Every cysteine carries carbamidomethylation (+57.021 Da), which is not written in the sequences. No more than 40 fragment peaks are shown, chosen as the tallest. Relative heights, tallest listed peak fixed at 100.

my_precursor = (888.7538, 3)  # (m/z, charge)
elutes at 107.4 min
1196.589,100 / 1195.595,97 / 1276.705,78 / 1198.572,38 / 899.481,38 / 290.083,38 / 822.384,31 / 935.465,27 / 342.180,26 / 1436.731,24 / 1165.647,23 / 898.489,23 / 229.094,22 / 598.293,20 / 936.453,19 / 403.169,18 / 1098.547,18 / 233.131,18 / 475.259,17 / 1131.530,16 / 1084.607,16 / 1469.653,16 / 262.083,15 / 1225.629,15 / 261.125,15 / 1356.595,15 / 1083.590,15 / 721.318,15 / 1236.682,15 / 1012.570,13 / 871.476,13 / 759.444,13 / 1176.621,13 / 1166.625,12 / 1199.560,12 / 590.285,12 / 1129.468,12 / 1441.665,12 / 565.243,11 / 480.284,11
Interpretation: CELSSSVQTDINLPYLTMDSSGPK plus a sodium ion in place of a proton (+21.982 Da), site not determined (low)
Measured neutral mass: 2663.240 Da
Fragment matches:
m/z 262.083: a2
m/z 290.083: b2
m/z 403.169: b3
m/z 475.259: y5
m/z 590.285: y6
m/z 598.293: y11^2+
m/z 721.318: y7
m/z 822.384: y8
m/z 935.465: y9
m/z 1098.547: y10
m/z 1129.468: b10
m/z 1131.530: y21^2+
m/z 1195.595: y11
m/z 1196.589: y11 M+1
m/z 1356.595: b12
m/z 1469.653: b13

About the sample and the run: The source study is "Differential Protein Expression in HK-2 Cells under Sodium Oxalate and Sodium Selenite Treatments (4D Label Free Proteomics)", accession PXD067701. Organism: Homo sapiens. Conditions of this sample: strain: HK-2; material: cells; treatment: sodium oxalate. Peptides were generated by digestion with trypsin. The instrument was Q Exactive, and the fragmentation method was HCD.